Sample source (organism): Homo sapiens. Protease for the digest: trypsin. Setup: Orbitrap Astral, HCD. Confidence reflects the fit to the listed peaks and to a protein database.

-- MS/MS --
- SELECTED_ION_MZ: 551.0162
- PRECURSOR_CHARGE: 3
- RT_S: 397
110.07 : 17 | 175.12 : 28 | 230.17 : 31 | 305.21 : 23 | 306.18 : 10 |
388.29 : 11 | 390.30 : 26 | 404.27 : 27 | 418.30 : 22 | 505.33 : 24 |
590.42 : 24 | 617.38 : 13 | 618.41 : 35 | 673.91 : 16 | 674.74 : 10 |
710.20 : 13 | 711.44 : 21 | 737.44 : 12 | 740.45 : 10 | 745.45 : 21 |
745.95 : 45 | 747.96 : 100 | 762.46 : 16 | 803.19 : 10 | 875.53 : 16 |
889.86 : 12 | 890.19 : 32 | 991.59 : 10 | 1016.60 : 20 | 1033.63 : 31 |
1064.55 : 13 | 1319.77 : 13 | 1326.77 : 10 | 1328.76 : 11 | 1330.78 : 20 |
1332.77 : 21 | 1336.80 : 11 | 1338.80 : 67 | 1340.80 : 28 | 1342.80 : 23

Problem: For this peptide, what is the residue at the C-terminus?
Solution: That is arginine (R).

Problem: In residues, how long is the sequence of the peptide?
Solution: The peptide is 9 residues long.

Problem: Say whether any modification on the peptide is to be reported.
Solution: Yes. To report: a TMTpro tag on the N-terminus and a TMTpro tag on K8.

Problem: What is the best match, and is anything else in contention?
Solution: [TMTpro]-ISLPESLK[TMTpro]R (very strong, 98%)

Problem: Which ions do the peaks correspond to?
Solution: 175.12 y_1; 404.27 y_4++; 1033.63 y_6; 617.38 y_8++; 418.30 b_1; 505.33 b_2; 618.41 b_3; 1016.60 y_6-NH3; 390.30 a_1; 590.42 a_3; 762.46 internal-ESLK[TMTpro]; 305.21 cleaved tag

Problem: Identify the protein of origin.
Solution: Complement C3 (C3, P01024), residues 282 to 290.

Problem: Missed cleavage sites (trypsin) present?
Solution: Yes, 1: after K8.

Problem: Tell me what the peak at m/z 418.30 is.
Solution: The ion b_1 gives the peak at m/z 418.30; it corresponds to the first residue (I), charge 1+.

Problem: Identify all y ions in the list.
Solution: y1, y4, y6 and y8.